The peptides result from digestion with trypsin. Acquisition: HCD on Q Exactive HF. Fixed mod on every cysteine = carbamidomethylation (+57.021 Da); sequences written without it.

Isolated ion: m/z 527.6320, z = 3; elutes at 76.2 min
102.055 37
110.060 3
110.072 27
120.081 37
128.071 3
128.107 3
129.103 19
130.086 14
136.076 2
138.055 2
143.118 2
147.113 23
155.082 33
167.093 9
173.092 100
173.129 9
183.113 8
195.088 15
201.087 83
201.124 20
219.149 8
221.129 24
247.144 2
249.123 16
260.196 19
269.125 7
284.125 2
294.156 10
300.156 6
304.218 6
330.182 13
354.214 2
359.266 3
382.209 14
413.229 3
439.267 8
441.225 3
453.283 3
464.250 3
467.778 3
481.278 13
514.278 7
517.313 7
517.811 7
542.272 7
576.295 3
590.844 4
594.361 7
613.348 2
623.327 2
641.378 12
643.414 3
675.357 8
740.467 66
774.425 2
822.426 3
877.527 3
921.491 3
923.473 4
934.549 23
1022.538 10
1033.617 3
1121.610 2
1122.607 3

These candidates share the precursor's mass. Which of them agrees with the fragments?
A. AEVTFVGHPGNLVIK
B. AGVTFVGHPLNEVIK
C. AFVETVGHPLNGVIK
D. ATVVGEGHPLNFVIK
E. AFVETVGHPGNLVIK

Answer: A
Matched b and y ion counts: 14 for A, 3 for B, 11 for C, 4 for D and 11 for E.

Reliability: 99%
Annotation: 147.113 y1, 260.196 y2, 359.266 y3, 643.414 y6, 740.467 y7, 877.527 y8, 439.267 y8++, 934.549 y9, 467.778 y9++, 1033.617 y10, 517.313 y10++, 590.844 y11++, 201.087 b2, 300.156 b3, 129.103 y1-H2O, 130.086 y1-NH3, 173.092 a2, 155.082 PG internal, 167.093 GH-CO internal, 173.129 VT-CO internal, 183.113 VT-H2O internal, 195.088 GH internal, 201.124 VT internal, 219.149 FV-CO internal, 221.129 TF-CO internal, 247.144 FV internal, 249.123 TF internal, 269.125 PGN internal, 294.156 VGH internal, 382.209 PGNL internal, 441.225 FVGH internal, 481.278 PGNLV internal, 594.361 PGNLVI internal, 102.055 imm(E), 110.072 imm(H), 120.081 imm(F), 517.811 y10++ isotope